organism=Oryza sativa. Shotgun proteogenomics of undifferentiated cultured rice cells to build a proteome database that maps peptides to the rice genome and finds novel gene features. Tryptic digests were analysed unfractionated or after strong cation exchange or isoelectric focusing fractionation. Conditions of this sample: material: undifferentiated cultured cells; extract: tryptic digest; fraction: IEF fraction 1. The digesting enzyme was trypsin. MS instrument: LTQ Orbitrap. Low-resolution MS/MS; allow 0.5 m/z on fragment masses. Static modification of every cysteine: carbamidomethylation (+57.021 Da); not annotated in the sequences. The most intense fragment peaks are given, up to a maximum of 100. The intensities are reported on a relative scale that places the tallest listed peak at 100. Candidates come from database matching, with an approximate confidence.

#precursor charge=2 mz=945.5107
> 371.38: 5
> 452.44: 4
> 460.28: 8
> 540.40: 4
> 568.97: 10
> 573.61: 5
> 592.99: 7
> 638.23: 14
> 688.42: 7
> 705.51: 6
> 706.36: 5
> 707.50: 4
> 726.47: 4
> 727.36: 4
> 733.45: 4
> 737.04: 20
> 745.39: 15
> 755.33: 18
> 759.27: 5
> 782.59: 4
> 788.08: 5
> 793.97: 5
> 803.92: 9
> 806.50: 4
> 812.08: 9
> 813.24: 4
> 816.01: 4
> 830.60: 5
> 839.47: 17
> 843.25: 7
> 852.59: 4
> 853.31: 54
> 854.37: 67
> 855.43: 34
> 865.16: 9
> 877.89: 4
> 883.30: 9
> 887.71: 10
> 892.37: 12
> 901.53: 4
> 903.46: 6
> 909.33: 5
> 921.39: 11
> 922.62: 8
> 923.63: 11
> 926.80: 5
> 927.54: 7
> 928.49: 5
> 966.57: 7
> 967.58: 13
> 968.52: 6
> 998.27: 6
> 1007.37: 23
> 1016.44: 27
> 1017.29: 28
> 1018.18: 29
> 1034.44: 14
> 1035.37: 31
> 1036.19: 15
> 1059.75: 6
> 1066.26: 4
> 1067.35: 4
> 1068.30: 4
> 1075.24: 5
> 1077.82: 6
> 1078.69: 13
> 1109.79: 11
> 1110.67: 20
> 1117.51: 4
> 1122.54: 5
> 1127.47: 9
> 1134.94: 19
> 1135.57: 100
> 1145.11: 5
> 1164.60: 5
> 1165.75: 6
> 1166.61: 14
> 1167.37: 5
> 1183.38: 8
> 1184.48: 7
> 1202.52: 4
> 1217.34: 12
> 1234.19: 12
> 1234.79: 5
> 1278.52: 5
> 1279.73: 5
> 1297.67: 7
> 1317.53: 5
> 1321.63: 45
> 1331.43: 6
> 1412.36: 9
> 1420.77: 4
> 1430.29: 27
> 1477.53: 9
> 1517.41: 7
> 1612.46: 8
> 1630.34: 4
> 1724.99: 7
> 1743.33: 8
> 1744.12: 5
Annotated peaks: 460.28 -> y4; 688.42 -> y6; 745.39 -> y7; 892.37 -> y8; 1007.37 -> y9; 1078.69 -> y10; 1135.57 -> y11; 1234.79 -> y12; 1321.63 -> y13; 1420.77 -> y14; 1477.53 -> y15; 803.92 -> y16(2+); 839.47 -> y17(2+); 755.33 -> b8; 883.30 -> b10; 998.27 -> b11; 1202.52 -> b13; 1317.53 -> b14; 638.23 -> b7-H2O; 1127.47 -> b12-H2O
Interpretation: VIAEGVSVGADFGDISLLK (99%)
Share of listed intensity explained: 29%
Measured neutral mass: 1889.007 Da